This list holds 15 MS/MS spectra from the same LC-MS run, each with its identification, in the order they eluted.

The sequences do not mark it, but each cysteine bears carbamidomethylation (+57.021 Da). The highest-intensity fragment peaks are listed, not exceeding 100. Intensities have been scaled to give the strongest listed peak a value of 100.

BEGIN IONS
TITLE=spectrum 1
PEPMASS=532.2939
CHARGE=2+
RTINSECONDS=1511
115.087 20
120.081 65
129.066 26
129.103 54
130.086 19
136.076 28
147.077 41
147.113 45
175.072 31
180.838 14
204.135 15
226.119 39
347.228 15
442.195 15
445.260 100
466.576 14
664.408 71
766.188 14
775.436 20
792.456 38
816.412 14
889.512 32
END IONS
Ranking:
* SSPQGFITVK, probability 99%
Peak identities: y8^2 = 445.260; y6 = 664.408; Imm-F = 120.081; y1-H2O = 129.103; y1 = 147.113; a2 = 147.077; int PQ = 226.119; y7 = 792.456; y8 = 889.512; b2 = 175.072; y7-NH3 = 775.436; y1-NH3 = 130.086; y3 = 347.228

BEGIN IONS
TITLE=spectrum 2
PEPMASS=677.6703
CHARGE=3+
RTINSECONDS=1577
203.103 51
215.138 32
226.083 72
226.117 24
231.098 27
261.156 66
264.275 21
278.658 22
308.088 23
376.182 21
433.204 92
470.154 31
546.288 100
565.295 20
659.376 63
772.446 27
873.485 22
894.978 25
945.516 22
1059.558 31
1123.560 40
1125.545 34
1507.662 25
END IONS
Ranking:
* ENEDIENKGETLILGDNK, probability 90%
Peak identities: y5 = 546.288; y4 = 433.204; b2-H2O = 226.083; y2 = 261.156; y6 = 659.376; int ET-CO = 203.103; int TL = 215.138; b4-H2O = 470.154; y10 = 1059.558; y7 = 772.446; int ET = 231.098; y3 = 376.182

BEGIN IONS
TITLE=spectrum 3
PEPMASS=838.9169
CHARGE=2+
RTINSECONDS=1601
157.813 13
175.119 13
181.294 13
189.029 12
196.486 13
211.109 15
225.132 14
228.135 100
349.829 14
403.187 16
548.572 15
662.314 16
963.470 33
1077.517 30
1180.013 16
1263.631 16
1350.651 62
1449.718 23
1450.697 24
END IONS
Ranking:
* VQVSWNSTITQEER, probability 90%
Peak identities: b2 = 228.135; y11 = 1350.651; y8 = 963.470; y9 = 1077.517; y12 = 1449.718; y5 = 662.314; b2-NH3 = 211.109; y1 = 175.119

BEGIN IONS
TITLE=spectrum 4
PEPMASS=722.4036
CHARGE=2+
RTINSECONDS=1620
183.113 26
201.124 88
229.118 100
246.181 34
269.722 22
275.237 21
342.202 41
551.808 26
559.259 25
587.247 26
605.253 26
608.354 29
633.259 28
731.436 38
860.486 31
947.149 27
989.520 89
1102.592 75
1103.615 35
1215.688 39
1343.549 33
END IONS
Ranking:
* EVIIEEVKEEVK, probability 99%
Peak identities: b2 = 229.118; y8 = 989.520; a2 = 201.124; y9 = 1102.592; b3 = 342.202; y10 = 1215.688; y6 = 731.436; y2 = 246.181; y7 = 860.486; y10^2 = 608.354; y9^2 = 551.808

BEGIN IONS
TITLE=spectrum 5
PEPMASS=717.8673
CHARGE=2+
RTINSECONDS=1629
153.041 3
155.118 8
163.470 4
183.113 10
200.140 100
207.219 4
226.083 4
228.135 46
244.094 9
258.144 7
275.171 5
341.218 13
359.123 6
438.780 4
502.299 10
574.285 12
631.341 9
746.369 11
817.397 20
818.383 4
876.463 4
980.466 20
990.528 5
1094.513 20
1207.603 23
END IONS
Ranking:
* NILNYADENIQK, probability 99%
Peak identities: a2 = 200.140; b2 = 228.135; y10 = 1207.603; y7 = 817.397; y9 = 1094.513; y8 = 980.466; b3 = 341.218; y6 = 746.369; y4 = 502.299; y5 = 631.341; int EN = 244.094; y2-NH3 = 258.144; y2 = 275.171; int EN-H2O = 226.083

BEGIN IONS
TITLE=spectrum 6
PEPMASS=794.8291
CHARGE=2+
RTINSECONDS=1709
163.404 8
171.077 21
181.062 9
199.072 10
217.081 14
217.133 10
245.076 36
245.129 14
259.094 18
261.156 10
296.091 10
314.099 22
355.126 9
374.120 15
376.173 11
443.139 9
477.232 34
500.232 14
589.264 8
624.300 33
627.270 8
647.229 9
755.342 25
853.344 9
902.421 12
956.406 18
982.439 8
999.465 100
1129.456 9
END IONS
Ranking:
* ESDEEPFMFSENK, probability 99%
Peak identities: y8 = 999.465; int DE = 245.076; y4 = 477.232; y5 = 624.300; y6 = 755.342; b3-H2O = 314.099; int EE = 259.094; int DEE = 374.120; y8^2 = 500.232; b2 = 217.081; int PF = 245.129; y7 = 902.421; int PFM = 376.173; y2 = 261.156; int PF-CO = 217.133; b2-H2O = 199.072; b4-H2O = 443.139; y8-NH3 = 982.439

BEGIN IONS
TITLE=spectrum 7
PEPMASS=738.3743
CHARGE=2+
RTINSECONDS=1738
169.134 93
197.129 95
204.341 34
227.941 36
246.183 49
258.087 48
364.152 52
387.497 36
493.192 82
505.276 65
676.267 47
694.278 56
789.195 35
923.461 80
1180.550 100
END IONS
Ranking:
* VPVPCPSYAPFNK, probability 90%
Peak identities: y10 = 1180.550; b2 = 197.129; a2 = 169.134; y8 = 923.461; y4 = 505.276

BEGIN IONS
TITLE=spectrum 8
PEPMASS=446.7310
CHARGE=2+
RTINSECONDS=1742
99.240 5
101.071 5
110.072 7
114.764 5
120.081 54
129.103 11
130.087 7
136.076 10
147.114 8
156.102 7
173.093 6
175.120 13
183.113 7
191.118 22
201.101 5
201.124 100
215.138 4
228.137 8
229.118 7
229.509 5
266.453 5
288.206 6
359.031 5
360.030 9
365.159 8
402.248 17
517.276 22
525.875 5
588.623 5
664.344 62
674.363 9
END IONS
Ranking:
* DIFDNIR, probability 99%
Peak identities: a2 = 201.124; y5 = 664.344; Imm-F = 120.081; y4 = 517.276; y3 = 402.248; y1 = 175.120; int NI = 228.137; b2 = 229.118; y2 = 288.206

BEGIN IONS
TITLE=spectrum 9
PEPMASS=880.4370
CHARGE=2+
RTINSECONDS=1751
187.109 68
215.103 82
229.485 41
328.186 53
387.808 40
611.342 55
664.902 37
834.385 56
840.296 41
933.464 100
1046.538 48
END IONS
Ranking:
* DVIEQEIVSEEVNEK, probability 90%
Peak identities: b2 = 215.103; a2 = 187.109; y7 = 834.385; b3 = 328.186; y9 = 1046.538

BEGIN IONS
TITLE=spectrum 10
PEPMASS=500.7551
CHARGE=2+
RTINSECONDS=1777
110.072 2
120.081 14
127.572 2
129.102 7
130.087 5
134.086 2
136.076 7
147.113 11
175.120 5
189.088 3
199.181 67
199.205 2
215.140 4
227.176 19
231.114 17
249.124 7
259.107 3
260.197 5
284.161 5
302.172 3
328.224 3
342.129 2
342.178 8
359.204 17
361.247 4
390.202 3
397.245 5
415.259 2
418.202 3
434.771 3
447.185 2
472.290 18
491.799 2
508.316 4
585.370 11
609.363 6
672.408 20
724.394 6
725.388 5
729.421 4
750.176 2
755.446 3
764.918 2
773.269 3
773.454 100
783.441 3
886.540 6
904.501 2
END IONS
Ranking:
* EFDTFTLK, probability 90%
Peak identities: Imm-F = 120.081; y1 = 147.113; y1-H2O = 129.102; a2 = 249.124; y6 = 724.394; y5 = 609.363; y1-NH3 = 130.087; y2 = 260.197; y3 = 361.247; y4 = 508.316; b2-H2O = 259.107
Probable co-eluting peptide: IITSILPSR (2+, m/z 500.32): y1 = 175.120; b2 = 227.176; b3 = 328.224; y3 = 359.204; b4 = 415.259; y4 = 472.290; y6 = 672.408; y7 = 773.454; y8 = 886.540

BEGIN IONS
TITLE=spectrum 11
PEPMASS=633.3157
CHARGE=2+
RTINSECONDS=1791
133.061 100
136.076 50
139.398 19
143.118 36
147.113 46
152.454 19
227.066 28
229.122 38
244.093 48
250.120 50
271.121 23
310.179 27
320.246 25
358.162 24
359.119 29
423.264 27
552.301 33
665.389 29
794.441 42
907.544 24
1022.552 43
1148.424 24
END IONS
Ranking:
* DQDLEIELYK, probability 99%
Peak identities: Imm-Y = 136.076; b2 = 244.093; y1 = 147.113; y8 = 1022.552; y6 = 794.441; y4 = 552.301; b3 = 359.119; y5 = 665.389; b2-NH3 = 227.066; y2 = 310.179; y3 = 423.264; int DLE = 358.162

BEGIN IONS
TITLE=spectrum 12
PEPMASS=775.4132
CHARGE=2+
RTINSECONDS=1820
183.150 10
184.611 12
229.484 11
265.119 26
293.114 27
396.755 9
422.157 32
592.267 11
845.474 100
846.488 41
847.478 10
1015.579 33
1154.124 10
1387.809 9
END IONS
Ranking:
* YEEIGIPISNSTVK, probability 90%
Peak identities: y8 = 845.474; y10 = 1015.579; b3 = 422.157; b2 = 293.114; a2 = 265.119; b5 = 592.267

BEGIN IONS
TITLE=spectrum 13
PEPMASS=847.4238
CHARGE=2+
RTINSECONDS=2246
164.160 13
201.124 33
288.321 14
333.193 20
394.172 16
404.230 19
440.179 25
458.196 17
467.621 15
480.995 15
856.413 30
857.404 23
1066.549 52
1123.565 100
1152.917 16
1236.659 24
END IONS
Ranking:
* EVNDLGPIYGFQWR, probability 90%
Peak identities: y9 = 1123.565; y8 = 1066.549; a2 = 201.124; y6 = 856.413; b4-H2O = 440.179; y10 = 1236.659; b4 = 458.196

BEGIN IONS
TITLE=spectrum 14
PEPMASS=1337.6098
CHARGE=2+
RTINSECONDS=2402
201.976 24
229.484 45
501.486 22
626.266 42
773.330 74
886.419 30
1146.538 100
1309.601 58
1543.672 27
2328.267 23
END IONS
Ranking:
* EITDSATGEVQYAYPYIFGFDCK, probability 90%
Peak identities: y9 = 1146.538; y6 = 773.330; y10 = 1309.601; y5 = 626.266; y7 = 886.419

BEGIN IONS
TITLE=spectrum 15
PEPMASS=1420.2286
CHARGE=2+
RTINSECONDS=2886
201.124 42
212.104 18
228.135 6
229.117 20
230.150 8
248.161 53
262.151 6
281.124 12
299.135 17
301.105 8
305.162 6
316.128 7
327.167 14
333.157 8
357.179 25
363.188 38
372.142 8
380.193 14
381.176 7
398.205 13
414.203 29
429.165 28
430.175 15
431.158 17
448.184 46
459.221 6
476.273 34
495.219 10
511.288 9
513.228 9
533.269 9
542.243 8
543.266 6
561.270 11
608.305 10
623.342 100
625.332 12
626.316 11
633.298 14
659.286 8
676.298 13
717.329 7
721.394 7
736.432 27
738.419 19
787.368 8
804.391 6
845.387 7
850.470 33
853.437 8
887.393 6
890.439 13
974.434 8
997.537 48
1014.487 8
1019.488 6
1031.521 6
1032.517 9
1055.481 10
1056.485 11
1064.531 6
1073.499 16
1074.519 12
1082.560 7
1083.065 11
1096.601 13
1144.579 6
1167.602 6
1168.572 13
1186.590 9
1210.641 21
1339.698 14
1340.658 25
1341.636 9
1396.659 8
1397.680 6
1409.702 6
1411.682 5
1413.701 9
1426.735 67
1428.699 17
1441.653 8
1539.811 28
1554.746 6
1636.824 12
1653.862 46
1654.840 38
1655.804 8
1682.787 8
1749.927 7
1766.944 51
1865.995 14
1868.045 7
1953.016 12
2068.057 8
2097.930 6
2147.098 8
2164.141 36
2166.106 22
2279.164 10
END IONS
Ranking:
* DIQGFDPNSVLNLSENVFNIFLDTK, probability 90%
Peak identities: y5 = 623.342; y12 = 1426.735; y2 = 248.161; y15 = 1766.944; y8 = 997.537; int QGFD = 448.184; y14 = 1653.862; a2 = 201.124; y3 = 363.188; y19 = 2164.141; y4 = 476.273; y7 = 850.470; b4 = 414.203; y13 = 1539.811; y6 = 736.432; b3 = 357.179; y10 = 1210.641; b2 = 229.117; int PN = 212.104; int PNS = 299.135; b10 = 1073.499; y11 = 1339.698; y16 = 1865.995; int PNSV = 398.205; b6 = 676.298; y9 = 1096.601; b11-H2O = 1168.572; y14-NH3 = 1636.824; y17 = 1953.016; int PNS-H2O = 281.124; int PNSVLN = 625.332; b10-H2O M+1 = 1056.485; y19^2 M+1 = 1083.065; b5 = 561.270; b10-H2O = 1055.481; y20 = 2279.164; b13 = 1413.701; b11 = 1186.590; int PNSVL = 511.288; b9 = 974.434; y2-H2O = 230.150; int QGF = 333.157; y19-NH3 = 2147.098; b13-NH3 = 1396.659; y15-NH3 = 1749.927; y19^2 = 1082.560; b8 = 887.393; y12-NH3 = 1409.702; b5-H2O = 543.266; int LN = 228.135; p-NH3^2 = 1411.682

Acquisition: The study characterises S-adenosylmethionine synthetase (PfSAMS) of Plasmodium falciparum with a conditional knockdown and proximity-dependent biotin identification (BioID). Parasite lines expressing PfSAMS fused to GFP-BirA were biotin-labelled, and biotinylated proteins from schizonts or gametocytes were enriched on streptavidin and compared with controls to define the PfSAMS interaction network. The sample: organism: Plasmodium falciparum; strain: NF54; extract: streptavidin pull-down of biotinylated proteins; method: nanoLC-MS/MS Orbitrap Exploris 480 DDA positive mode. The digest was prepared with trypsin. Spectra were acquired by HCD fragmentation.